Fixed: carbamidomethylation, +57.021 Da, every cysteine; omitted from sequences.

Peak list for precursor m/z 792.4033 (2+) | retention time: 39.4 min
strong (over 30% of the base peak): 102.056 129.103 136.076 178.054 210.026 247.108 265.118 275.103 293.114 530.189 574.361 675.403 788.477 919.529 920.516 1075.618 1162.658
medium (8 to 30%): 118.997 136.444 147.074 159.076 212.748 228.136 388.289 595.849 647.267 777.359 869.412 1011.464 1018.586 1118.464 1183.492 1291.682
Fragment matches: a1 102.056, y1-H2O 129.103, imm(Y) 136.076, TG internal 159.076, a2 265.118, b2-H2O 275.103, b2 293.114, y3 388.289, y5 574.361, b6-H2O 647.267, y6 675.403, y7 788.477, y8 919.529, y9 1018.586, y10 1075.618, y11 1162.658, y12 1291.682
Best hit: EYESGVMLTGELKK (99%)
Modifications: none
Molecular formula: C69H114N16O24S
Precursor mass error: +0.5 ppm
Share of listed intensity explained: 64%
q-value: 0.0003
Order taken from the database: E1-Y2, G10-E11, L12-K14

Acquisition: The digest was prepared with trypsin. MS2 spectra: HCD, acquired on Q Exactive.